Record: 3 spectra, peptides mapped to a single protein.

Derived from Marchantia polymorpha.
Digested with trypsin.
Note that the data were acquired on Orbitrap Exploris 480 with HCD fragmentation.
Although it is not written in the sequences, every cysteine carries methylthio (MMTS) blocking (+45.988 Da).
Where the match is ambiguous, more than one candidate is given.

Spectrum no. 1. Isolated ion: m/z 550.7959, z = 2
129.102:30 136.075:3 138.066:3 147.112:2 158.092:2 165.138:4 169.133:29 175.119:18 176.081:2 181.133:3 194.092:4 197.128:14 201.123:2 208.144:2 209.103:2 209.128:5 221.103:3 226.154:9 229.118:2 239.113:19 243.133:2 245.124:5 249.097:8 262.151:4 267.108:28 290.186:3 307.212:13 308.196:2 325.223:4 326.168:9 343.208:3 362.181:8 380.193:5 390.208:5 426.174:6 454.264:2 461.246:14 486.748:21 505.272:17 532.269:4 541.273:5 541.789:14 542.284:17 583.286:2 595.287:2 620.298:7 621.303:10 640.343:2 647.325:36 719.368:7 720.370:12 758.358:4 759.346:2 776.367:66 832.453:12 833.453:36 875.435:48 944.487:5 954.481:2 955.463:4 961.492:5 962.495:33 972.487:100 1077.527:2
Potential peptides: {"KPVEWAQSR": 0.99}
Ions assigned:
129.102 30 ?
136.075 3 ?
138.066 3 ?
147.112 2 ?
158.092 2 y1-17
165.138 4 ?
169.133 29 int PV-28
175.119 18 y1
176.081 2 ?
181.133 3 ?
194.092 4 ?
197.128 14 int PV
201.123 2 int VE-28
208.144 2 b2-18
209.103 2 ?
209.128 5 b2-17
221.103 3 ?
226.154 9 b2
229.118 2 int VE
239.113 19 ?
243.133 2 ?
245.124 5 y2-17
249.097 8 ?
262.151 4 y2
267.108 28 ?
290.186 3 ?
307.212 13 b3-18
308.196 2 b3-17
325.223 4 b3
326.168 9 int PVE
343.208 3 ?
362.181 8 ?
380.193 5 ?
390.208 5 y3
426.174 6 ?
454.264 2 b4
461.246 14 y4
486.748 21 y8^2
505.272 17 ?
532.269 4 ?
541.273 5 ?
541.789 14 p-18^2
542.284 17 p-17^2
583.286 2 int PVEWA
595.287 2 ?
620.298 7 ?
621.303 10 ?
640.343 2 b5
647.325 36 y5
719.368 7 ?
720.370 12 ?
758.358 4 y6-18
759.346 2 y6-17
776.367 66 y6
832.453 12 ?
833.453 36 ?
875.435 48 y7
944.487 5 ?
954.481 2 y8-18
955.463 4 y8-17
961.492 5 ?
962.495 33 ?
972.487 100 y8
1077.527 2 ?

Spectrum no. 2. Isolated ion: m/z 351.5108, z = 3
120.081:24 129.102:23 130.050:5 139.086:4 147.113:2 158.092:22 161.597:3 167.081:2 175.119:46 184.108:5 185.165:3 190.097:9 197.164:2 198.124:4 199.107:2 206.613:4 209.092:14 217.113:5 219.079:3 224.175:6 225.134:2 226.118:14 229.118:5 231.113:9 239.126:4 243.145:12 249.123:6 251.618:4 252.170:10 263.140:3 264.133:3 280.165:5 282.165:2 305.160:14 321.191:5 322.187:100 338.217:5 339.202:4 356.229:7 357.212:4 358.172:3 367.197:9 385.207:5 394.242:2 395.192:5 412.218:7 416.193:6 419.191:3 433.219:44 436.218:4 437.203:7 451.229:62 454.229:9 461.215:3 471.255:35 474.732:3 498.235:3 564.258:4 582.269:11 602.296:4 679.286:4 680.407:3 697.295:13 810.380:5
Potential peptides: {"NKLDMEFR": 0.99}
Ions assigned:
120.081 24 immonium F
129.102 23 ?
130.050 5 ?
139.086 4 ?
147.113 2 ?
158.092 22 y1-17
161.597 3 y2^2
167.081 2 ?
175.119 46 y1
184.108 5 ?
185.165 3 ?
190.097 9 ?
197.164 2 ?
198.124 4 ?
199.107 2 ?
206.613 4 ?
209.092 14 ?
217.113 5 y3-18^2
219.079 3 ?
224.175 6 ?
225.134 2 b2-18
226.118 14 y3^2
229.118 5 int LD
231.113 9 ?
239.126 4 ?
243.145 12 b2
249.123 6 ?
251.618 4 ?
252.170 10 ?
263.140 3 ?
264.133 3 ?
280.165 5 ?
282.165 2 ?
305.160 14 y2-17
321.191 5 ?
322.187 100 y2
338.217 5 b3-18
339.202 4 b3-17
356.229 7 b3
357.212 4 int KLD
358.172 3 ?
367.197 9 ?
385.207 5 ?
394.242 2 ?
395.192 5 ?
412.218 7 ?
416.193 6 ?
419.191 3 ?
433.219 44 y3-18
436.218 4 ?
437.203 7 ?
451.229 62 y3
454.229 9 b4-17
461.215 3 ?
471.255 35 b4
474.732 3 ?
498.235 3 ?
564.258 4 y4-18
582.269 11 y4
602.296 4 b5
679.286 4 y5-18
680.407 3 ?
697.295 13 y5
810.380 5 y6

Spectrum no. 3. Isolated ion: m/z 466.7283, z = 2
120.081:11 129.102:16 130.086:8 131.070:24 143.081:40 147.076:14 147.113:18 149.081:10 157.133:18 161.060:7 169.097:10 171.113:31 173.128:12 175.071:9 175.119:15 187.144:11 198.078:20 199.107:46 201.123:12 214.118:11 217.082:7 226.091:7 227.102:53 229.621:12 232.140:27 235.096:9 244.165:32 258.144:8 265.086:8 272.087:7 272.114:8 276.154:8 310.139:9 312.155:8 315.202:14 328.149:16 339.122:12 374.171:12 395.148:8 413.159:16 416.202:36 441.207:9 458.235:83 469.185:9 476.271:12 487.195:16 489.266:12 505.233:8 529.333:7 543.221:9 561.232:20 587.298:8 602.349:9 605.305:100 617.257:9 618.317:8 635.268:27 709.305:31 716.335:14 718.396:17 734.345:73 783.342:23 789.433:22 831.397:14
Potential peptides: {"TPEFPEGR": 0.99}
Ions assigned:
120.081 11 immonium F
129.102 16 ?
130.086 8 ?
131.070 24 ?
143.081 40 ?
147.076 14 ?
147.113 18 ?
149.081 10 ?
157.133 18 ?
161.060 7 ?
169.097 10 ?
171.113 31 a2
173.128 12 ?
175.071 9 ?
175.119 15 y1
187.144 11 ?
198.078 20 ?
199.107 46 b2
201.123 12 ?
214.118 11 ?
217.082 7 ?
226.091 7 ?
227.102 53 int PE
229.621 12 y4^2
232.140 27 y2
235.096 9 ?
244.165 32 ?
258.144 8 ?
265.086 8 ?
272.087 7 ?
272.114 8 ?
276.154 8 ?
310.139 9 b3-18
312.155 8 ?
315.202 14 ?
328.149 16 b3
339.122 12 ?
374.171 12 int PEF
395.148 8 ?
413.159 16 ?
416.202 36 y7^2
441.207 9 y4-17
458.235 83 y4
469.185 9 ?
476.271 12 ?
487.195 16 ?
489.266 12 ?
505.233 8 ?
529.333 7 ?
543.221 9 ?
561.232 20 ?
587.298 8 y5-18
602.349 9 ?
605.305 100 y5
617.257 9 ?
618.317 8 ?
635.268 27 ?
709.305 31 ?
716.335 14 y6-18
718.396 17 ?
734.345 73 y6
783.342 23 ?
789.433 22 ?
831.397 14 y7

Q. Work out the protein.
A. Uncharacterized protein (AXG93_399s1250, A0A176WL04).